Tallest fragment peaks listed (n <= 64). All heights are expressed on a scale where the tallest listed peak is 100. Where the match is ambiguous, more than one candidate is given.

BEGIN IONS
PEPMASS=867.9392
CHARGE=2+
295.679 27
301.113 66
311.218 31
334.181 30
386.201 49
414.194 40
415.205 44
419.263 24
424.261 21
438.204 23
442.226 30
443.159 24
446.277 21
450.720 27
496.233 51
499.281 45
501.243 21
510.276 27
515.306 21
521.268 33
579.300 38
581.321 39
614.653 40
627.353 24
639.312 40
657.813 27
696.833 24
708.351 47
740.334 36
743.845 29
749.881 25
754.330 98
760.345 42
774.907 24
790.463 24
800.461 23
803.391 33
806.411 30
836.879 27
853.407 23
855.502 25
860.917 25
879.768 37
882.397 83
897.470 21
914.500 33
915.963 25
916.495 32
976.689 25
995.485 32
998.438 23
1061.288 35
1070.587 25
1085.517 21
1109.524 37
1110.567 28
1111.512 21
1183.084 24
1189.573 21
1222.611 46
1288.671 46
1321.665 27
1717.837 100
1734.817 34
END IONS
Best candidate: ADNLVLNLQDESFTR (high)
PTMs: none; Intensity explained: 29%; Bond coverage: 10 of 14; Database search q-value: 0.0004; From protein: Prohibitin-2 (Phb2, O35129); Protein positions: 275-289; Organism: Mus musculus; Order not shown by the fragments: A1-D2, S12-R15
Fragment assignments: y4 510.28; y5 639.31; y6 754.33; y7 882.40; y8 995.49; y9 1109.52; y10 1222.61; y11 1321.67; y13^2 774.91; b3 301.11; b4 414.19; b5-NH3 496.23; a4 386.20

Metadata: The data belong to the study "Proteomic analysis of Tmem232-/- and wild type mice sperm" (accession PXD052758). Origin (species): Mus musculus. The sample: material: sperm from caudal epididymis; time: 8 weeks old; multiplexed genotypes: Tmem232 knockout and wild type. Protease used: trypsin. Acquired on timsTOF Pro. Charge deconvolution was applied to those fragments whose charge was readable.